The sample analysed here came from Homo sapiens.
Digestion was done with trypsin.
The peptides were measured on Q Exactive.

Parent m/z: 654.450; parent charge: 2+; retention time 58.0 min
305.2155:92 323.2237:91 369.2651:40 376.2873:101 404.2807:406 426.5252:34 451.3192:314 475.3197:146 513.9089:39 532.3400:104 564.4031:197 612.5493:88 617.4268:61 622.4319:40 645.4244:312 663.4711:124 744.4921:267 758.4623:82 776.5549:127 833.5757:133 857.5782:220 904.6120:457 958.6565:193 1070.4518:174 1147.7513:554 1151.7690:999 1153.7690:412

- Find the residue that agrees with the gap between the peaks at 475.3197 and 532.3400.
  That is a gap of 57.0203, so it matches glycine (G) (residue mass 57.0215).

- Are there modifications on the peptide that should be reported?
  Yes, report a TMTpro tag on the N-terminus and a TMTpro tag on K7.

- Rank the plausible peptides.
  - (+304.21)-VAGLVLK(+304.21) - 99%

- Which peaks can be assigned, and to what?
  904.6120 (y6) | 404.2807 (b1) | 451.3192 (y1) | 645.4244 (b4) | 744.4921 (b5) | 857.5782 (b6) | 564.4031 (y2) | 475.3197 (b2) | 833.5757 (y5) | 776.5549 (y4) | 663.4711 (y3) | 532.3400 (b3) | 376.2873 (a1) | 305.2155 (whole tag) | 617.4268 (a4)

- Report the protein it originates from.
  LisH domain-containing protein ARMC9 (ARMC9, Q7Z3E5), residues 499 to 505.

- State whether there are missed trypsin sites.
  There are none.

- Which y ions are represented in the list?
  y1, y2, y3, y4, y5 and y6.

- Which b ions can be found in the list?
  b1, b2, b3, b4, b5 and b6.